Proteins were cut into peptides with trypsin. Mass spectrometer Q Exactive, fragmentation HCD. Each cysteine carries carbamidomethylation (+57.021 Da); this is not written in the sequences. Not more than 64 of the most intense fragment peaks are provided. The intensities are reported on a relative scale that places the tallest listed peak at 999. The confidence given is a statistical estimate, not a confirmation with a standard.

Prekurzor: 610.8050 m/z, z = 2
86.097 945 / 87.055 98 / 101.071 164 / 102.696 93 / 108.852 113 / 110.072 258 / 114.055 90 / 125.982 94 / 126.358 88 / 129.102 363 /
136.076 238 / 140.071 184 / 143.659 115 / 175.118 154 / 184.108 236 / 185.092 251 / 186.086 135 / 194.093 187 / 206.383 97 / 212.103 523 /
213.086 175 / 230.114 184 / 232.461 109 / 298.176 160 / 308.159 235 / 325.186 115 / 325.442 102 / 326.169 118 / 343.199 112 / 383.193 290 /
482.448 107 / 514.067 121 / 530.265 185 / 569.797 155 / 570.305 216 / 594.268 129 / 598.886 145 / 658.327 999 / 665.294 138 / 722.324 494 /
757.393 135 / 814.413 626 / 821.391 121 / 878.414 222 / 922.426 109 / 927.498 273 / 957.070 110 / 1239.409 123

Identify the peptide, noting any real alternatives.
QTIGVGAGQM(+15.99)SR (prob. 99%)

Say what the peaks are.
175.118 y(1); 594.268 y(5); 665.294 y(6); 722.324 y(7); 821.391 y(8); 878.414 y(9); 230.114 b(2); 343.199 b(3); 530.265 y(5)-CH4SO; 658.327 y(7)-CH4SO; 757.393 y(8)-CH4SO; 814.413 y(9)-CH4SO; 927.498 y(10)-CH4SO; 212.103 b(2)-H2O; 213.086 b(2)-NH3; 325.186 b(3)-H2O; 326.169 b(3)-NH3; 383.193 b(4)-NH3; 101.071 a(1); 186.086 int GAG; 86.097 imm(L/I)